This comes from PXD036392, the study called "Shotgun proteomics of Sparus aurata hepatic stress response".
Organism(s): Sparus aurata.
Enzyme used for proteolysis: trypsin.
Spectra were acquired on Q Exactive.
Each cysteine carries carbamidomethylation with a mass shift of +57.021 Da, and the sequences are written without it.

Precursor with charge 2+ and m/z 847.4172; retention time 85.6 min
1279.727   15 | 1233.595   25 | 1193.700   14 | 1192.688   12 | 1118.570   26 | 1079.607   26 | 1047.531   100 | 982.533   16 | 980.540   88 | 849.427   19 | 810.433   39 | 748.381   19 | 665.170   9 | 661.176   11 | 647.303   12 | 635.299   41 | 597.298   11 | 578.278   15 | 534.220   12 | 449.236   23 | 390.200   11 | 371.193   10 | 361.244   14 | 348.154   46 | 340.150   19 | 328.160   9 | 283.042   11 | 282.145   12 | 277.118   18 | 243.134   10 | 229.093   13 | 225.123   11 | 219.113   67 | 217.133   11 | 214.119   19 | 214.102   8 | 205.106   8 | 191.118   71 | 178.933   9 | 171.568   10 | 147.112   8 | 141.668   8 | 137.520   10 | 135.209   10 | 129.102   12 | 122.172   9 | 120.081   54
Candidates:
1) AFELDAPTTIGESTNK, probability 99%
Mods: none | Formula: C73H116N18O28 | Calculated mass: 1692.8206 Da | Precursor mass error: -0.5 ppm | Explained intensity: 58% | Bond coverage: 11 of 15 | Protein: Leucine--tRNA ligase, cytoplasmic (LARS1, A0A671UWT6) | Protein's organism: Sparus aurata | Observed mass: 1692.820 Da
Interpreted peaks: y10 = 1047.531, a2 = 191.118, b2 = 219.113, Imm-F = 120.081, b3 = 348.154, y6 = 635.299, y11 = 1118.570, y12 = 1233.595, y4 = 449.236, y8 = 849.427, y7 = 748.381, internal-FE = 277.118, y5 = 578.278, b6 = 647.303, y1-H2O = 129.102, internal-FEL = 390.200, internal-EL-H2O = 225.123, internal-APTT = 371.193, internal-EL = 243.134, y1 = 147.112